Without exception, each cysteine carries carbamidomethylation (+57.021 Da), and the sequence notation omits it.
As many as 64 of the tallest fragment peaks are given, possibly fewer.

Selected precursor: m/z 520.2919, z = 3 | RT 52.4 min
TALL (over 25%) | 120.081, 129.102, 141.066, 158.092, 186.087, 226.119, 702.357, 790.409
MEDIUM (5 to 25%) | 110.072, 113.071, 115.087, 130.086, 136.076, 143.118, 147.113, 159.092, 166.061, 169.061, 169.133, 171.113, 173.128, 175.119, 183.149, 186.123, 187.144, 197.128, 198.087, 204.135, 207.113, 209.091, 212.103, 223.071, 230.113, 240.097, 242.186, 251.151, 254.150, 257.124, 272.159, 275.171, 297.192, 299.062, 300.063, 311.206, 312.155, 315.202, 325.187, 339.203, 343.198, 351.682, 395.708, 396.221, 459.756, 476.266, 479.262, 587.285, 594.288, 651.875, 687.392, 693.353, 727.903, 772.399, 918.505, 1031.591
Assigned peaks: 147.113 (y1+) | 204.135 (y2+) | 275.171 (y3+) | 479.262 (y5+) | 594.288 (y6+) | 693.353 (y7+) | 790.409 (y8+) | 395.708 (y8++) | 918.505 (y9+) | 459.756 (y9++) | 1031.591 (y10+) | 651.875 (y13++) | 687.392 (y14++) | 186.087 (b2+) | 257.124 (b3+) | 129.102 (y1-H2O+) | 130.086 (y1-NH3+) | 186.123 (y2-H2O+) | 772.399 (y8-H2O+) | 169.061 (b2-NH3+) | 240.097 (b3-NH3+) | 158.092 (a2+) | 169.133 (PV-CO internal) | 197.128 (PV internal) | 212.103 (AGT-H2O internal) | 230.113 (AGT internal) | 242.186 (LK internal) | 254.150 (GTI-H2O internal) | 272.159 (GTI internal) | 312.155 (PVD internal) | 343.198 (AGTI internal) | 587.285 (PVDGFA internal) | 120.081 (imm(F))
Ranking:
1) NAAGTILKPVDGFAGK - 99%
Modified residues: none | Chemical formula: C70H115N19O21 | Monoisotopic mass: 1557.8515 Da | Error: +1.5 ppm | Cleavages seen: 11 of 15 | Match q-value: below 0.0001 | Source protein: Glutathione synthetase (gshB, Q1DGC3) | Residues: 157-172 | Neutral mass: 1557.854 Da

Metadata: Material from Myxococcus xanthus DK 1622 was analysed. Sample details: strain: DK1622 derivative. Cleaved with trypsin. Recorded on Q Exactive.